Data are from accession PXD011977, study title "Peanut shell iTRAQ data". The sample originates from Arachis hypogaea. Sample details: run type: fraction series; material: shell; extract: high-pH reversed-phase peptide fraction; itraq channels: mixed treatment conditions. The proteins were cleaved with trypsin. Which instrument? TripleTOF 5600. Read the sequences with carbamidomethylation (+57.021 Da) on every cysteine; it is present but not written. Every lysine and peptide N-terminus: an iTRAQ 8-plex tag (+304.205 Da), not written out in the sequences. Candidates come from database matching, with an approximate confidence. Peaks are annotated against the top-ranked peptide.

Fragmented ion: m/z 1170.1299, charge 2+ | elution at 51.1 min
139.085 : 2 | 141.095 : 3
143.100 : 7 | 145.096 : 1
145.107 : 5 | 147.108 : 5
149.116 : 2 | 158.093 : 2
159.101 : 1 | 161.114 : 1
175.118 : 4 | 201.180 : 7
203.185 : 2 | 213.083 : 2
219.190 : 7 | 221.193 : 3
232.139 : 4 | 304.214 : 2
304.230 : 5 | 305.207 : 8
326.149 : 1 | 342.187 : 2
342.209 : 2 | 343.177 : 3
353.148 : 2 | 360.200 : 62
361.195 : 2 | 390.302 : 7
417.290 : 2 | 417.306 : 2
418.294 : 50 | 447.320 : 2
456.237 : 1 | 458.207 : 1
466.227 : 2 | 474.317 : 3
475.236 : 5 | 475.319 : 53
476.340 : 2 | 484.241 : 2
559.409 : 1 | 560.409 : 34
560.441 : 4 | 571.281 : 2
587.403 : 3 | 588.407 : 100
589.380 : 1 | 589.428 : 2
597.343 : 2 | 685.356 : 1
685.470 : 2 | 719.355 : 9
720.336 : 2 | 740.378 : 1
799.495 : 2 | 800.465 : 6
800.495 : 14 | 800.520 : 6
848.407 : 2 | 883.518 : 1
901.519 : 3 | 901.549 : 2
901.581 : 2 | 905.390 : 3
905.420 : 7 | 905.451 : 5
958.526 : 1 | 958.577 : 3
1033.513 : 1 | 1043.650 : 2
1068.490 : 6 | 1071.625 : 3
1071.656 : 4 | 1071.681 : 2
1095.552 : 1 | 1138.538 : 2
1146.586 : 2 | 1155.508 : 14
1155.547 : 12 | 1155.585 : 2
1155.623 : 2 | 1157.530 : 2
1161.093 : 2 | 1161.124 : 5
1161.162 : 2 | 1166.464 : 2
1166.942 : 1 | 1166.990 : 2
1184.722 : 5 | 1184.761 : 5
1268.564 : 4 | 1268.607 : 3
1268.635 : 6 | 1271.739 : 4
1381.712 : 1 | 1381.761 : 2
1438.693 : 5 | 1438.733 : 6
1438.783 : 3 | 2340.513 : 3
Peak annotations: 158.09: y1-NH3 | 175.12: y1 | 232.14: y2 | 342.19: y3-H2O | 343.18: y3-NH3 | 360.20: y3 | 390.30: a1 | 418.29: b1 | 447.32: a2 | 458.21: y4-NH3 | 475.32: b2 | 484.24: internal-PDTGL | 560.41: a3 | 571.28: y5-NH3 | 588.41: b3 | 719.36: y6 | 800.50: b5 | 848.41: y7 | 883.52: b6-H2O | 901.52: b6 | 905.42: y8 | 1043.65: a8 | 1068.49: y9 | 1071.63: b8 | 1155.51: y10 | 1161.12: prec-H2O(2+) | 1184.72: b9 | 1268.61: y11 | 1271.74: b10 | 1438.69: y13
Best hit: LGLPDTGLISYGEMLDQGR
Chance of being right: 0.99
PTMs: only the fixed ones
Precursor error: +13.1 ppm
Explained intensity: 66%
Bond coverage: 14 of 18
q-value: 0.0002
Protein: Uncharacterized protein (Ahy_A04g017068, A0A445D9V5)
Precursor neutral mass: 2338.245 Da
Residues the ladder does not order: P4-D5, G7-L8, M14-D16